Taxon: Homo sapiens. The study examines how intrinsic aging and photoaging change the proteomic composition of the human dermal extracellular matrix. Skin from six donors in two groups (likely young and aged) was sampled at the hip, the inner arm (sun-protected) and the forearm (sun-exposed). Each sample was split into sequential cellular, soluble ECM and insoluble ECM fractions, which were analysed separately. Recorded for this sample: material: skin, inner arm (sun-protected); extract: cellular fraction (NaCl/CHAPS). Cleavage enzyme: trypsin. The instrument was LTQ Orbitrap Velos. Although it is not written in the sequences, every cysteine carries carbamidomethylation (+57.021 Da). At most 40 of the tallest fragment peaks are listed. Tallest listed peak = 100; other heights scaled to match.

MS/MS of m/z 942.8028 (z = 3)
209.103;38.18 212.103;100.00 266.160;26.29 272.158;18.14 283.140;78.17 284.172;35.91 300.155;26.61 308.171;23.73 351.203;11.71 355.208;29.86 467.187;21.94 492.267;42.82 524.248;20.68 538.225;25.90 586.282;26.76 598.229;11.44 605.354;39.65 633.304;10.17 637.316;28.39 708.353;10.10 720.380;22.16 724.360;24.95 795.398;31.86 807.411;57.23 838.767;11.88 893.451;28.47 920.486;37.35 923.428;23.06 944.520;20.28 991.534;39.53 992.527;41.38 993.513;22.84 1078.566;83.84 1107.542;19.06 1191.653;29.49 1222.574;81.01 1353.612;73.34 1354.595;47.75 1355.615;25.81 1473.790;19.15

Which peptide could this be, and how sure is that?
DALTNAVAHVDDMPNALSALSDLHAHK
Confidence: firm, 99%
Next best: none in contention

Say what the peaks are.
int. AH = 209.10, int. PN = 212.10, y2-H2O = 266.16, a3 = 272.16, int. PNA = 283.14, y2 = 284.17, b3 = 300.16, int. VAH = 308.17, y3 = 355.21, int. HVDD = 467.19, y4 = 492.27, b6 = 586.28, y5 = 605.35, y6 = 720.38, y7 = 807.41, b9 = 893.45, y8 = 920.49, y9 = 991.53, b10 = 992.53, y10 = 1078.57, b11 = 1107.54, y11 = 1191.65, b12 = 1222.57, b13 = 1353.61, y14 = 1473.79

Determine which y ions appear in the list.
y2, y3, y4, y5, y6, y7, y8, y9, y10, y11 and y14.